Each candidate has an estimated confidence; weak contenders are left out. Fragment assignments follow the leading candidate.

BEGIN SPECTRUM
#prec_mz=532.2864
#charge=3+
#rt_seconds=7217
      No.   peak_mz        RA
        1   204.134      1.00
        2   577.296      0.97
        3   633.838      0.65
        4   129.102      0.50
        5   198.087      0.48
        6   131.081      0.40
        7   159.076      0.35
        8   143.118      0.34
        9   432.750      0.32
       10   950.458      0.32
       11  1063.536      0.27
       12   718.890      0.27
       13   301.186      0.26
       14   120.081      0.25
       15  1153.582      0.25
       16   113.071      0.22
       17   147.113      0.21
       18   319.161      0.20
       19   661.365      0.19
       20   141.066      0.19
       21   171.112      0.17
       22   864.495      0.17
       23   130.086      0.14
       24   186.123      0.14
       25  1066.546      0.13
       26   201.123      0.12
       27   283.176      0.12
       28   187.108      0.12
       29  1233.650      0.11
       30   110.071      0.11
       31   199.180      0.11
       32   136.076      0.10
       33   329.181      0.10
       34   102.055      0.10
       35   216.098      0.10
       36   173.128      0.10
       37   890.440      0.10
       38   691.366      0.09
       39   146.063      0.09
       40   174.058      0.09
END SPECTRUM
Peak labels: 1066.546 is y8, 1153.582 is y9, 577.296 is y9^2+, 633.838 is y10^2+, 201.123 is b2, 329.181 is b3, 173.128 is a2, 301.186 is a3, 110.071 is H immonium
Top candidate: LSQLSSHDPLWRR
ID confidence: leaning
Other contenders: LSQLSSDHPLWRR - doubtful

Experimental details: Sample source (organism): Homo sapiens. Recorded for this sample: material: brain; extract: sarkosyl-insoluble fraction; clinical group: Parkinson's disease; method: label-free LC-MS/MS, Q Exactive Plus. Digestion was done with trypsin. These are HCD spectra.